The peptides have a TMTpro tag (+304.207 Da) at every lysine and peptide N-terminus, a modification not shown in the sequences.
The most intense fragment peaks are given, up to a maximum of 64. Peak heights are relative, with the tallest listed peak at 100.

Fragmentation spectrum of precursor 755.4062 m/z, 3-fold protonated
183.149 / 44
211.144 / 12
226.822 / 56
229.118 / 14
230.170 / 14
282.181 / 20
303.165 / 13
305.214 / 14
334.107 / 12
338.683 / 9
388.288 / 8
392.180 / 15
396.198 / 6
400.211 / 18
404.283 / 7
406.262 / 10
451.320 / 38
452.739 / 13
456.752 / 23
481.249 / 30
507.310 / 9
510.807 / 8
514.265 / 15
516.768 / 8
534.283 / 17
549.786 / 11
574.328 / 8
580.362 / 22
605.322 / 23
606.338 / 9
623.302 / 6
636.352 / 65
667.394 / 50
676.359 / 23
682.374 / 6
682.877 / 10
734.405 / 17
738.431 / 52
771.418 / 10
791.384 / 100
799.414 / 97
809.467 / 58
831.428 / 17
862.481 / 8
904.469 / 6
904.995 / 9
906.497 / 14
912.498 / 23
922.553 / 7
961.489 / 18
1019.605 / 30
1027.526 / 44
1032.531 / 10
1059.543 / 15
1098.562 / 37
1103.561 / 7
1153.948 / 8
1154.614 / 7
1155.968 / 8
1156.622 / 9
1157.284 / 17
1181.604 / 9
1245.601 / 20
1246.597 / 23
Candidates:
- TTEYIDAM[Oxidation]PIAASEK [99%]
Modifications: oxidation on M8 | Mass error: +2.9 ppm | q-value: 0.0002 | Residues whose order the peaks leave open: none
Labelled peaks: 183.149: internal PI-CO; 211.144: internal PI; 229.118: internal ID; 282.181: internal PIA; 305.214: tag ion; 334.107: internal DAM[Oxidation]; 392.180: internal YID; 406.262: b1; 451.320: y1; 507.310: b2; 580.362: y2; 636.352: b3; 667.394: y3; 738.431: y4; 771.418: a4; 799.414: b4; 809.467: y5; 912.498: b5; 922.553: y6; 1019.605: y7; 1027.526: b6; 1098.562: b7; 1181.604: b8-CH4SO; 1245.601: b8; 1246.597: b8 isotope
Probably co-isolated: NDAADLGAAGGM[Oxidation]GGMGGMGGM[Oxidation]M [z=3] - 534.283: b2; 605.322: b3; 676.359: b4; 791.384: b5; 904.469: b6; 961.489: b7; 1032.531: b8; 1103.561: b9

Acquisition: For digestion, trypsin was used. Instrument for these spectra: Orbitrap Fusion Lumos.